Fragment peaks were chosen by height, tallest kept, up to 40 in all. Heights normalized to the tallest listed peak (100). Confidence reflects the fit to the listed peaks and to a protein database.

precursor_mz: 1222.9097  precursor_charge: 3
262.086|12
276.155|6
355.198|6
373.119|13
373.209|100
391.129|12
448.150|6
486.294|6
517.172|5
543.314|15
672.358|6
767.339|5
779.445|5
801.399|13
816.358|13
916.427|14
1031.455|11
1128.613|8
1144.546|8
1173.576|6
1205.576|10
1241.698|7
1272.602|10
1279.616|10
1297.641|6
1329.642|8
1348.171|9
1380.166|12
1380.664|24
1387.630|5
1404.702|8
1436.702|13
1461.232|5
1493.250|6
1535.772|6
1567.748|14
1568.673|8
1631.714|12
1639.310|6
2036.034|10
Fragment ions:
262.086 b2
276.155 y2
355.198 y3-18
373.119 b3-18
373.209 y3
391.129 b3
448.150 b4
486.294 y4
517.172 b5-18
543.314 y5
672.358 y6
801.399 y7
816.358 y14^2+
916.427 y8
1031.455 y9
1144.546 y10
1173.576 y21-64^2+
1205.576 y21^2+
1272.602 y11
1297.641 y23-64^2+
1329.642 y23^2+
1380.166 y24^2+
1380.664 y24^2+ iso1
1387.630 y12
1404.702 y25-64^2+
1436.702 y25^2+
1493.250 y26^2+
1631.714 y14
2036.034 b18
Possible peptides:
1. C[+71.0371]SEGSFLLTTFPRPVTVEPM[+15.9949]DQLDDEEGLPEK, probability 0.70

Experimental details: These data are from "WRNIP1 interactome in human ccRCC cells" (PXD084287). Sample organism: Homo sapiens. WRNIP1 was immunoprecipitated from human clear cell renal cell carcinoma 786-O cells, treated with the proteasome inhibitor MG132, to identify its binding partners by mass spectrometry. The enzyme used for digestion was trypsin. Fragmentation: HCD; instrument: Q Exactive HF.